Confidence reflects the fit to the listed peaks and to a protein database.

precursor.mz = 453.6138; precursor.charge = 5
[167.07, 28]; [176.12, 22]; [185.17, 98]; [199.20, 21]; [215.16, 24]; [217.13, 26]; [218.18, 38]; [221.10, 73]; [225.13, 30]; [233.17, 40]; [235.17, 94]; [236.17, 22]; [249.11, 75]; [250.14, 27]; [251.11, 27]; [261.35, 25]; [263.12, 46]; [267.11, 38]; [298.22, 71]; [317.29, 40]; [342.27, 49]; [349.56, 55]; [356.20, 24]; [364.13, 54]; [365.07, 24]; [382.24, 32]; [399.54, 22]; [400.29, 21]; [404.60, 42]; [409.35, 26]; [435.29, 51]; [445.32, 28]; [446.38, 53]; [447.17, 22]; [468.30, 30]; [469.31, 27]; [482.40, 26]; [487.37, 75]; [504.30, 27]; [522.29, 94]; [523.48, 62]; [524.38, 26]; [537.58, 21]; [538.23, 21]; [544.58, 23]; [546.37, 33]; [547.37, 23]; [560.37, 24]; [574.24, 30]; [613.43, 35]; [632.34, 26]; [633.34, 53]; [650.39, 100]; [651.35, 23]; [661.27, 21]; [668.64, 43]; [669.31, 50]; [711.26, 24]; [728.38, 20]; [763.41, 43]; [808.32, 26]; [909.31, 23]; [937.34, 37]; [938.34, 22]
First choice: EHDYR(+10.01)DEHFDFIQSHIR(+10.01)
Estimated confidence: 99%
Modifications: a heavy SILAC label on R5 and a heavy SILAC label on R17; Formula: C87[13C]12H138N22[15N]8O31; Theoretical neutral mass: 2263.0310 Da; Precursor mass error: +0.7 ppm; Share of listed intensity explained: 35%; Bonds covered: 9 of 16; Source protein: Cytoplasmic dynein 1 light intermediate chain 1 (DYNC1LI1, Q9Y6G9); Stretches of unproven order: E1-H2, D3-Y4, D6-F11
Fragment assignments:
[167.07, 28] [unassigned]; [176.12, 22] [unassigned]; [185.17, 98] [y1]; [199.20, 21] [unassigned]; [215.16, 24] [unassigned]; [217.13, 26] [unassigned]; [218.18, 38] [y3^2+]; [221.10, 73] [unassigned]; [225.13, 30] [unassigned]; [233.17, 40] [unassigned]; [235.17, 94] [unassigned]; [236.17, 22] [unassigned]; [249.11, 75] [b2-18]; [250.14, 27] [unassigned]; [251.11, 27] [unassigned]; [261.35, 25] [unassigned]; [263.12, 46] [unassigned]; [267.11, 38] [b2]; [298.22, 71] [y2]; [317.29, 40] [unassigned]; [342.27, 49] [unassigned]; [349.56, 55] [unassigned]; [356.20, 24] [b5^2+]; [364.13, 54] [unassigned]; [365.07, 24] [unassigned]; [382.24, 32] [b3 or y6^2+]; [399.54, 22] [unassigned]; [400.29, 21] [unassigned]; [404.60, 42] [unassigned]; [409.35, 26] [unassigned]; [435.29, 51] [y3]; [445.32, 28] [unassigned]; [446.38, 53] [unassigned]; [447.17, 22] [unassigned]; [468.30, 30] [unassigned]; [469.31, 27] [unassigned]; [482.40, 26] [unassigned]; [487.37, 75] [unassigned]; [504.30, 27] [y4-18 or y8-18^2+]; [522.29, 94] [y4]; [523.48, 62] [unassigned]; [524.38, 26] [unassigned]; [537.58, 21] [unassigned]; [538.23, 21] [unassigned]; [544.58, 23] [unassigned]; [546.37, 33] [unassigned]; [547.37, 23] [unassigned]; [560.37, 24] [unassigned]; [574.24, 30] [y13^3+]; [613.43, 35] [unassigned]; [632.34, 26] [y5-18]; [633.34, 53] [unassigned]; [650.39, 100] [y5]; [651.35, 23] [y5 13C]; [661.27, 21] [unassigned]; [668.64, 43] [unassigned]; [669.31, 50] [unassigned]; [711.26, 24] [b5]; [728.38, 20] [unassigned]; [763.41, 43] [y6]; [808.32, 26] [b6-18 or b12^2+]; [909.31, 23] [unassigned]; [937.34, 37] [b7-18]; [938.34, 22] [unassigned]

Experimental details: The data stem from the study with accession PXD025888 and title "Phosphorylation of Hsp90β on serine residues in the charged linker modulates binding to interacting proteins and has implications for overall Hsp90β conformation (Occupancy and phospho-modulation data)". The specimen is from Homo sapiens. Data were collected on Orbitrap Fusion. Low-resolution MS/MS; allow 0.5 m/z on fragment masses.